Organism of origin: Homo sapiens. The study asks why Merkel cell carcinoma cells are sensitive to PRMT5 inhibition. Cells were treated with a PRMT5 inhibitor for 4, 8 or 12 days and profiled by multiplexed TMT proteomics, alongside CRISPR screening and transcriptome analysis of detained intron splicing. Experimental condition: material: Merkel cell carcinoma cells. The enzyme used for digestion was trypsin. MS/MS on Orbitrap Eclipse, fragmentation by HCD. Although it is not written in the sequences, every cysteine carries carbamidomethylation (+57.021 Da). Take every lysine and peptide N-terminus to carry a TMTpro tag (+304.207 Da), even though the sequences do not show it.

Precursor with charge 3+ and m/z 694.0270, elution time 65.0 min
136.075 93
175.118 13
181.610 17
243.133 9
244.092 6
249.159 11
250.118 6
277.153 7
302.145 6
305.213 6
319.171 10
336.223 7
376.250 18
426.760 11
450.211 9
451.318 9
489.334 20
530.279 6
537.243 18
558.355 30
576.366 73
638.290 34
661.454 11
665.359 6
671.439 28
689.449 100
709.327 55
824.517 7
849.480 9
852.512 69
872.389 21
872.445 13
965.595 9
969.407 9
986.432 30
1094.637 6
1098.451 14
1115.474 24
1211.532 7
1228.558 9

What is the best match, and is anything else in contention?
{"ALSIYLENYATSMGSR": "almost certain"}

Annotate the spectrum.
136.075 Y immonium, 175.118 y1, 243.133 int(LE), 244.092 int(EN), 249.159 int(IY-CO), 277.153 int(IY), 302.145 y3-NH3, 305.213 cleaved tag, 319.171 y3, 376.250 b1, 450.211 y4, 489.334 b2, 537.243 y5, 558.355 b3-H2O, 576.366 b3, 638.290 y6, 661.454 a4, 671.439 b4-H2O, 689.449 b4, 709.327 y7, 824.517 a5, 852.512 b5, 872.389 y8, 965.595 b6, 969.407 y9-NH3, 986.432 y9, 1094.637 b7, 1098.451 y10-NH3, 1115.474 y10, 1211.532 y11-NH3, 1228.558 y11

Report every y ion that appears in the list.
y1, y3, y4, y5, y6, y7, y8, y9, y10 and y11.